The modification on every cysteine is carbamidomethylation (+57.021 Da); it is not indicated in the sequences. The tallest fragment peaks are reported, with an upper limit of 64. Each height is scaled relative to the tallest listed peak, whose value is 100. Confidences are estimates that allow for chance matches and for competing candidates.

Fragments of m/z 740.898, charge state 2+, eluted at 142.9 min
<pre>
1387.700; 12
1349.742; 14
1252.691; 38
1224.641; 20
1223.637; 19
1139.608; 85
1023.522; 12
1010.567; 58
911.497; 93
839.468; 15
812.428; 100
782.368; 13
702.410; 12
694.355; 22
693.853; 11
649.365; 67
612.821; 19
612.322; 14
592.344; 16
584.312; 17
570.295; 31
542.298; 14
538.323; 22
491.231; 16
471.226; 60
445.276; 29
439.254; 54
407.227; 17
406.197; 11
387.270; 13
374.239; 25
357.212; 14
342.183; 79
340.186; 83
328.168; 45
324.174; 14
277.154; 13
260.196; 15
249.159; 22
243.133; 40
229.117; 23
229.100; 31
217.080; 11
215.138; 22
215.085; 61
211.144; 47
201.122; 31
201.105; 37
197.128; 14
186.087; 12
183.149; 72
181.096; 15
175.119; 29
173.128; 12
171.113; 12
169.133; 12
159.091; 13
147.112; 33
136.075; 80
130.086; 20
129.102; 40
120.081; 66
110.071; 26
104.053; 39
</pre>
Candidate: MPLEVVYGFANLK
Posterior probability: 50%
Could also be: MPIEVVYGFANLK (50%)
The sequence fits with Ile and with Leu.
Fragment ions, taking the likeliest candidate:
147.112: y1
260.196: y2
374.239: y3
445.276: y4
592.344: y5
649.365: y6
812.428: y7
911.497: y8
1010.567: y9
1139.608: y10
1252.691: y11
1349.742: y12
229.100: b2
342.183: b3
471.226: b4
570.295: b5
129.102: y1-H2O
130.086: y1-NH3
357.212: y3-NH3
324.174: b3-H2O
201.105: a2
542.298: a5
183.149: int. PL-CO
186.087: int. AN
201.122: int. EV-CO
211.144: int. PL
215.138: int. LE-CO
229.117: int. EV
243.133: int. LE
340.186: int. PLE
439.254: int. PLEV
538.323: int. PLEVV
104.053: M immonium
120.081: F immonium
136.075: Y immonium

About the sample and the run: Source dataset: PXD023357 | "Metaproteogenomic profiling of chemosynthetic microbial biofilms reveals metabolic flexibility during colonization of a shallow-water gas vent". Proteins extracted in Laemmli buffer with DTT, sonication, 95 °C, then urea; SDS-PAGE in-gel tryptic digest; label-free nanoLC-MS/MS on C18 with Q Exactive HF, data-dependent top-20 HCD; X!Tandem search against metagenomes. Sample conditions: organism: microbial mat metagenome (Epsilon- and Gammaproteobacteria); material: filamentous microbial biofilm; setting: shallow-water marine gas vent, about 3 m depth; extract: total protein, Laemmli buffer and urea, in-gel trypsin digest; method: label-free nanoLC-MS/MS, C18, Q Exactive HF, data-dependent acquisition. Peptides were generated by digestion with trypsin.